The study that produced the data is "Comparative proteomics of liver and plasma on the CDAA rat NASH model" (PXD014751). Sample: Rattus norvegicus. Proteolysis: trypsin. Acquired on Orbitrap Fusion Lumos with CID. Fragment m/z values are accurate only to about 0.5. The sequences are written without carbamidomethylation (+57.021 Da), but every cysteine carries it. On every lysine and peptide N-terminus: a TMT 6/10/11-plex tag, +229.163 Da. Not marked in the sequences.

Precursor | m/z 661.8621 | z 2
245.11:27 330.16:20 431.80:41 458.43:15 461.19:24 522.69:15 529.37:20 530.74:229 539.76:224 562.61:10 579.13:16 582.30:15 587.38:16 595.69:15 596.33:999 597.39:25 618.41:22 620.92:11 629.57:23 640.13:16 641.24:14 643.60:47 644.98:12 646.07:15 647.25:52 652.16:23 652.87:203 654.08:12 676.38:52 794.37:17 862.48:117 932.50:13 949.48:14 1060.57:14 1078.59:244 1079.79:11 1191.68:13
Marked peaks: y2 +LL at 245.11, y4 +SE at 461.19, y5 +W at 647.25, b3 +EVA at 529.37, b4 +F at 676.38, b5 +W at 862.48, b7 +SE at 1078.59, p-H2O++ at 652.87, b7 13C at 1079.79
Likeliest peptide: EVAFWSELL
Probability correct: 99%
Alternatives: -
Mods: only the fixed ones | Theoretical neutral mass: 1321.7121 Da | Precursor mass error: -1.8 ppm | Explained intensity: 28% | Cleavages seen: 4 of 8 | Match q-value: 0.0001 | Protein match: Carboxylesterase 1E (Ces1e, Q63108) | Organism: Rattus norvegicus | Precursor neutral mass: 1321.710 Da | Residues the ladder does not order: E1-A3, S6-E7